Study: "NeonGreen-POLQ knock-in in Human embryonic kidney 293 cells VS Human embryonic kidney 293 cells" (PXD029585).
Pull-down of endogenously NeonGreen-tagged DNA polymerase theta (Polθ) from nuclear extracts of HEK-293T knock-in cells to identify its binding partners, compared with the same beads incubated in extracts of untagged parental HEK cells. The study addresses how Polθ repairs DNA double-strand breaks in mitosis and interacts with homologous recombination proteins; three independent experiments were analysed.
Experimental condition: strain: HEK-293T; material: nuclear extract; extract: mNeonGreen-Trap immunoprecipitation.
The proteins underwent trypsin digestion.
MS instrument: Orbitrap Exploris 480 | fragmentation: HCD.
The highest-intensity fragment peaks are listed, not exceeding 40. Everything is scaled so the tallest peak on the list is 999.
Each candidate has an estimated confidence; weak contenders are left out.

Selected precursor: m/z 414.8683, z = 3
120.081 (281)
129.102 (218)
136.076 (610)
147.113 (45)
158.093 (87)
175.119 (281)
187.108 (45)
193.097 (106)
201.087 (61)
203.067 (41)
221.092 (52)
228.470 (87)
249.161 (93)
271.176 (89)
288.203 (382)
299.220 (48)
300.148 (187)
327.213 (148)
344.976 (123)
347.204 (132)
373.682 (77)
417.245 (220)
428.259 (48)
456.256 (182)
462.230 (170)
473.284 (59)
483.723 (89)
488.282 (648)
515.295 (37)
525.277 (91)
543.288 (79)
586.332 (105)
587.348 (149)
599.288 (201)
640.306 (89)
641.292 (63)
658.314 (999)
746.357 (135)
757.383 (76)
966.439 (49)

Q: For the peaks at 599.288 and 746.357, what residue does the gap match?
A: The two peaks differ by 147.069; this matches phenylalanine (F), residue mass 147.068.

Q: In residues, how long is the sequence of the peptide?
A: It contains 10 residues.

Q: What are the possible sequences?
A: LYGYFHDATR
Match probability: 99%

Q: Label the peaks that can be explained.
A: {"120.081": "immonium F", "136.076": "immonium Y", "158.093": "y1-17", "175.119": "y1", "249.161": "a2", "300.148": "y5^2", "347.204": "y3", "373.682": "y6^2", "462.230": "y4", "483.723": "y8^2", "599.288": "y5", "746.357": "y6", "966.439": "y8"}
Likely co-fragmented peptide: RGLESDVAELR (3+), giving y2 288.203, b3 327.213, y3 417.245, b4 456.256, y4 488.282, b5 543.288, y5 587.348, b6 658.314, b7 757.383